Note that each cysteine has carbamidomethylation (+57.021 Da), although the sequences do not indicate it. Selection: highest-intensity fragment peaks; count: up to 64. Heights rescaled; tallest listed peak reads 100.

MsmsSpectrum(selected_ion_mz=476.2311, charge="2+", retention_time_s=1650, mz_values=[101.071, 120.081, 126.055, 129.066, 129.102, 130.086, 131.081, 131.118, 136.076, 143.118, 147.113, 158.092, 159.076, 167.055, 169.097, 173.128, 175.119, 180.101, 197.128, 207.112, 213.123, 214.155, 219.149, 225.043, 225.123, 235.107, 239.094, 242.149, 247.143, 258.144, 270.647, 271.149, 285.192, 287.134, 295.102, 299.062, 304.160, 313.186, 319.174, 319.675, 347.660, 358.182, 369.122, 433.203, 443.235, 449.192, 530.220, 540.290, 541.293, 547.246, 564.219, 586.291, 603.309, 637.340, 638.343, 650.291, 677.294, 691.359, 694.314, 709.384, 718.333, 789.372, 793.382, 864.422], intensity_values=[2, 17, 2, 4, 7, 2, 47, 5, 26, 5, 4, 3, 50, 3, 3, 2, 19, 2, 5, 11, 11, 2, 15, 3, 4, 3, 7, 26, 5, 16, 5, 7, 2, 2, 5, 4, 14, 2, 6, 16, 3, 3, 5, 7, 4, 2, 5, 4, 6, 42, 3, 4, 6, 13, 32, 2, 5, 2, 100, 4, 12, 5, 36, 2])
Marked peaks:
* 120.081 = imm. F
* 131.081 = a2
* 158.092 = y1-NH3
* 159.076 = b2
* 175.119 = y1
* 219.149 = VF-CO internal
* 247.143 = VF internal
* 258.144 = b3
* 287.134 = y2-NH3
* 304.160 = y2
* 347.660 = y5 2+
* 433.203 = y3
* 530.220 = y4-NH3
* 547.246 = y4
* 677.294 = y5-NH3
* 694.314 = y5
* 793.382 = y6
* 864.422 = y7
Interpretation: SAVFNEER
How sure: near certain, 99%
Alternatives: -
PTMs: none
Chemical formula: C40H62N12O15
Monoisotopic mass: 950.4458 Da
Matched intensity: 57%
Backbone bonds with an ion: 7 of 7
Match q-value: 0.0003
Precursor neutral mass: 950.448 Da
Another precursor seems to contribute: GALAPPPGGGR [z=2] - b2 129.066, b3 242.149, b4 313.186, y5 443.235, y6 540.290, y7 637.340

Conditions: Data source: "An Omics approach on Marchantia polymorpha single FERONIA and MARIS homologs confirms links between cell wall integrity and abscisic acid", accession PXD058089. Sampled organism(s): Marchantia polymorpha. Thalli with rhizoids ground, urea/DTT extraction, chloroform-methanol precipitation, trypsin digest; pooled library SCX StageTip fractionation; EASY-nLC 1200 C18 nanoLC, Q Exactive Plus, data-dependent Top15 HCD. The sample: run type: fraction series; material: thallus with rhizoids; pooled conditions: Tak-1, Tak-2, Mpfer-1, Mpmri-1; extract: strong cation exchange fractionation; fraction: SCX fraction 6. Protease: trypsin. Fragmentation by HCD; spectra measured on Q Exactive Plus.